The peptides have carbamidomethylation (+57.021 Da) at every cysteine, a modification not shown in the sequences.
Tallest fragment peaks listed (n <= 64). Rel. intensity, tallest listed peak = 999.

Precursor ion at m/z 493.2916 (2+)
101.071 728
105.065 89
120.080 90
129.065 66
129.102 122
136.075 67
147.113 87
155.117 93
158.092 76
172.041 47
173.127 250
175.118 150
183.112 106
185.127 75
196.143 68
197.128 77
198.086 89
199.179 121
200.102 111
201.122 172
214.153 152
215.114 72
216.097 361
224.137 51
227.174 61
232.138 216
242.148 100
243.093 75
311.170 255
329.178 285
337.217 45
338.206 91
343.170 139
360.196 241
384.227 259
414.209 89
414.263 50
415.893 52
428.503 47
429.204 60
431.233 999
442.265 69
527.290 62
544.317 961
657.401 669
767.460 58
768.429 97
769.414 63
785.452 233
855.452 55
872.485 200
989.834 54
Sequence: LSQLLAQGR (prob. 99%)
Mods: none; Calculated mass: 984.5716 Da; Precursor mass error: -3.0 ppm; Matched intensity: 81%
Annotated peaks:
* 175.118 = y1
* 232.138 = y2
* 360.196 = y3
* 431.233 = y4
* 544.317 = y5
* 657.401 = y6
* 785.452 = y7
* 872.485 = y8
* 201.122 = b2
* 329.178 = b3
* 442.265 = b4
* 158.092 = y1-NH3
* 215.114 = y2-NH3
* 343.170 = y3-NH3
* 414.209 = y4-NH3
* 527.290 = y5-NH3
* 768.429 = y7-NH3
* 855.452 = y8-NH3
* 183.112 = b2-H2O
* 311.170 = b3-H2O
* 173.127 = a2
* 185.127 = int. LA
* 198.086 = int. SQ-H2O
* 199.179 = int. LL-CO
* 200.102 = int. AQ
* 214.153 = int. QL-CO
* 216.097 = int. SQ
* 227.174 = int. LL
* 242.148 = int. QL
* 101.071 = imm Q

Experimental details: The digest was prepared with trypsin. Spectra were acquired by HCD fragmentation; the instrument was Q Exactive.